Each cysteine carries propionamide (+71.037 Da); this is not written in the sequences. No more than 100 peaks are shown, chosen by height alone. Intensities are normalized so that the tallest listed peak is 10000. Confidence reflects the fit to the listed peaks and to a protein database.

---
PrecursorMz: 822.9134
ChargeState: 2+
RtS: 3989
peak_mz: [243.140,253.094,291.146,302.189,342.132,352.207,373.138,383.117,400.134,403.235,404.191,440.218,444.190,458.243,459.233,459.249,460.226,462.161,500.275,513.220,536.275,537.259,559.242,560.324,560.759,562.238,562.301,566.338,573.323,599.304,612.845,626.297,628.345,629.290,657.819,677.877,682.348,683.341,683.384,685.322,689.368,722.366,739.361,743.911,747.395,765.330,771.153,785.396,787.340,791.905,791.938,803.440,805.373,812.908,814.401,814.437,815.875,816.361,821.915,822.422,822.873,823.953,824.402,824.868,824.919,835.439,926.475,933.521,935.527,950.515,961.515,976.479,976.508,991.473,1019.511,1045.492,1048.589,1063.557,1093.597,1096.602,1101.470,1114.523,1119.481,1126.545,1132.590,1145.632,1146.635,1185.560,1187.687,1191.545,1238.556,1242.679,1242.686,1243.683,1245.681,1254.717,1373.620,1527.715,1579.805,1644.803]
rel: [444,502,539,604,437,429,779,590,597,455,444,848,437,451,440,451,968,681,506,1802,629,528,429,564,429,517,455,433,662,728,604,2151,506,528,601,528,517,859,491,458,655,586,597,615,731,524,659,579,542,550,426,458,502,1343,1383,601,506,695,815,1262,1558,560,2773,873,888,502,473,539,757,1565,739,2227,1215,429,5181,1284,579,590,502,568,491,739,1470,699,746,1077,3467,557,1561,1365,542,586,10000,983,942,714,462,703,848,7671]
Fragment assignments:
1019.511,y9
1132.590,y10
1245.681,y11
253.094,b2
400.134,b3
513.220,b4
626.297,b5
685.322,b12 2+
500.275,y4-H2O
805.373,y7-H2O
562.301,b5-CH4SO
1238.556,b11-H2O
814.401,parent-NH3 2+
1644.803,parent
First choice: DHM(ox)LIPVSMSELEK
Estimated confidence: 0.90
Not ruled out: none in contention
Modifications: oxidation on M3 | Molecular formula: C70H117N17O24S2 | Precursor error: +13.6 ppm | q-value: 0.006 | Species: Homo sapiens | Neutral mass: 1643.812 Da | Residues the ladder does not order: D1-H2, P6-L12, E13-K14

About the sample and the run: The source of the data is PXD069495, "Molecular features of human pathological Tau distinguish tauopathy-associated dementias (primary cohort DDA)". This sample is of Homo sapiens origin. Proteins were proteolysed with trypsin. Measurements were performed with timsTOF Pro as the instrument.